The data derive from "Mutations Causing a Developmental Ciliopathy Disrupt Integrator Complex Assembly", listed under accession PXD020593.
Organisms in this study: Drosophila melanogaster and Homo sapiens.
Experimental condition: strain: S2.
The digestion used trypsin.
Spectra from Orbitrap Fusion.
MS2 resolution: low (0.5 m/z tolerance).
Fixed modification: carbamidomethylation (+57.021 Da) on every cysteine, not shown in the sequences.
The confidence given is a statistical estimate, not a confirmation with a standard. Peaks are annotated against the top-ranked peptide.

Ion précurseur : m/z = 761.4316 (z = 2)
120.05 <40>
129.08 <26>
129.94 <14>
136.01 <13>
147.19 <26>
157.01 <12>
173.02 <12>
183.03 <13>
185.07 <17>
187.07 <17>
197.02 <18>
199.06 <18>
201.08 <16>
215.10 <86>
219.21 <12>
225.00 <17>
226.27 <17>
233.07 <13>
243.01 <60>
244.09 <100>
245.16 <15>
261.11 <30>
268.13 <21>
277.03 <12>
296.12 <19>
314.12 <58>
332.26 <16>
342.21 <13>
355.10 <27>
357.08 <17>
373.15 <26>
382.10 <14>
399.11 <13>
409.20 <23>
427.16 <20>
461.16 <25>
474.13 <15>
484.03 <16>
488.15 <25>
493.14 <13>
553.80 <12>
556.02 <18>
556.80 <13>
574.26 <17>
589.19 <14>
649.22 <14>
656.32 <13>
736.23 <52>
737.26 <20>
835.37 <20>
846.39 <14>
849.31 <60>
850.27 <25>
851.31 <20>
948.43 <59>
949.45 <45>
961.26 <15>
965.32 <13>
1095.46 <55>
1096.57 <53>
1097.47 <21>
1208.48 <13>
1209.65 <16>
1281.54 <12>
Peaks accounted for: {"y2+ +PK": 244.09, "y3+ +E": 373.15, "y5+ +YL": 649.22, "y6+ +S": 736.23, "y7+ +L": 849.31, "y8+ +V": 948.43, "y9+ +F": 1095.46, "y10+ +L": 1208.48, "b2+ +EL": 243.01, "b3+ +A": 314.12, "b4+ +L": 427.16, "b5+ +F": 574.26, "y1-H2O+": 129.08, "y3-H2O+": 355.10, "b2-H2O+": 225.00, "b3-H2O+": 296.12, "b4-H2O+": 409.20, "a2+": 215.10, "a4+": 399.11, "immonium F": 120.05, "immonium Y": 136.01, "y6+ isotope": 737.26, "y7+ isotope": 850.27, "y8+ isotope": 949.45}
Top candidate: ELALFVLSYLEPK
Posterior probability: 99%
PTMs: none
Formula: C74H116N14O20
Precursor mass error: -0.3 ppm
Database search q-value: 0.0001
Protein: F-box/WD repeat-containing protein 7 (ago, Q9VZF4)
Location: 898-910
Taxon: Drosophila melanogaster
Neutral mass: 1520.849 Da
Stretches of unproven order: E1-L2, Y9-L10, P12-K13